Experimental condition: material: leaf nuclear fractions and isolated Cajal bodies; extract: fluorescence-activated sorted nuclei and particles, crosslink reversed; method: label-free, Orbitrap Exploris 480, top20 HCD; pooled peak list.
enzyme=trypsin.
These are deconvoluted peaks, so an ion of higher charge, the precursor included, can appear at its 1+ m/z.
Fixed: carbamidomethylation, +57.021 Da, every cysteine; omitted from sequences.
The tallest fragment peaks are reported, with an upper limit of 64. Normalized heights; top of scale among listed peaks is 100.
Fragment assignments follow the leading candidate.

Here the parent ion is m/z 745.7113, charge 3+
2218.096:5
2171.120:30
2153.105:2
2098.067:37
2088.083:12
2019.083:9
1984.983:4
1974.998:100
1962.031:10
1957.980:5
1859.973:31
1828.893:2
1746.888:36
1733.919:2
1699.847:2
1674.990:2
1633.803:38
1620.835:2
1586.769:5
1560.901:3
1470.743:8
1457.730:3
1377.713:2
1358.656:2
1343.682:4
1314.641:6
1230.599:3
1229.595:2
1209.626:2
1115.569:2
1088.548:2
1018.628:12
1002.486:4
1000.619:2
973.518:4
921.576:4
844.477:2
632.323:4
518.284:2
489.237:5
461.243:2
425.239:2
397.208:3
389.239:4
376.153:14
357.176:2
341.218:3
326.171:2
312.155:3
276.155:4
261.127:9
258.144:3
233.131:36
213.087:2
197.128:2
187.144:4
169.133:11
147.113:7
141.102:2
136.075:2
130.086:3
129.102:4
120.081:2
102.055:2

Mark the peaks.
mz,ion
147.113,y1 +K
276.155,y2 +E
389.239,y3 +L
518.284,y4 +E
632.323,y5 +N
844.477,y7 +VL
973.518,y8 +E
1088.548,y9 +D
1314.641,y11 +PE
1470.743,y12 +R
1633.803,y13 +Y
1746.888,y14 +I
1859.973,y15 +L
1974.998,y16 +D
2088.083,y17 +I
261.127,b2 +M[Oxidation]I
376.153,b3 +D
489.237,b4 +L
461.243,b7^2+ +IYR
129.102,y1-18
130.086,y1-17
258.144,y2-18
1957.980,y16-17
197.128,b2-64
312.155,b3-64
425.239,b4-64
1586.769,b13-17
1699.847,b14-18
233.131,a2
357.176,int. LNE
102.055,imm(E)
136.075,imm(Y)

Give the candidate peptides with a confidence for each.
M[Oxidation]IDLIYRPEDEVLNELEK
Assignment confidence: 0.99

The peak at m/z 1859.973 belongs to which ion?
The peak at m/z 1859.973 is the ion y15, which here means the last 15 residues (LIYRPEDEVLNELEK), charge 1+.

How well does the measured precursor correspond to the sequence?
Error in ppm: -0.9 (calculated m/z 745.7120).